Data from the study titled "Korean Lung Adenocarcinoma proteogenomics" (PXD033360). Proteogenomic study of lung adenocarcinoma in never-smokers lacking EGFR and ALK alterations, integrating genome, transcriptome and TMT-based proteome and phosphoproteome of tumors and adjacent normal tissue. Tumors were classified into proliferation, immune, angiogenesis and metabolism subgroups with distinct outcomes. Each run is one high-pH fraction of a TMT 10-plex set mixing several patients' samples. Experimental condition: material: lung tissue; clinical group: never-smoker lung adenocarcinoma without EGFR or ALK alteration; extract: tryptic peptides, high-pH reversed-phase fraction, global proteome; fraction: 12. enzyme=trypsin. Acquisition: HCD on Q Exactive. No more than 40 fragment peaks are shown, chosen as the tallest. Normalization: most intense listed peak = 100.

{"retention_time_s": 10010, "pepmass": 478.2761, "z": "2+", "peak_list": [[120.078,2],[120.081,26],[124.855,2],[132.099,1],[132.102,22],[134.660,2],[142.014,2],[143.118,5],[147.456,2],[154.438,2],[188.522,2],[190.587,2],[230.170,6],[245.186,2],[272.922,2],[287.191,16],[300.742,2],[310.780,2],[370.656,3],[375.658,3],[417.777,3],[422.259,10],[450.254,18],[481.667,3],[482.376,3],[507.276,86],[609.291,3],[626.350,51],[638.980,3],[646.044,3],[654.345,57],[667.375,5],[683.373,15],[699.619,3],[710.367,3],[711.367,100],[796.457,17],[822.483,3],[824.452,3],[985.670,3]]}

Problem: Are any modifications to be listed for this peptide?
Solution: Yes (a TMT 6/10/11-plex tag on the N-terminus).

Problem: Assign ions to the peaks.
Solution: 120.08 is imm(F) | 132.10 is y1 | 230.17 is tag ion | 245.19 is y2 | 287.19 is b1 | 422.26 is a2 | 450.25 is b2 | 507.28 is b3 | 626.35 is a4 | 654.35 is b4 | 683.37 is a5 | 711.37 is b5 | 796.46 is a6 | 824.45 is b6

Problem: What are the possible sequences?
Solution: (+229.16)-GYGFGLI (0.99)

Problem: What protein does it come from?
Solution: Non-selective voltage-gated ion channel VDAC1 (VDAC1, P21796), residues 21 to 27.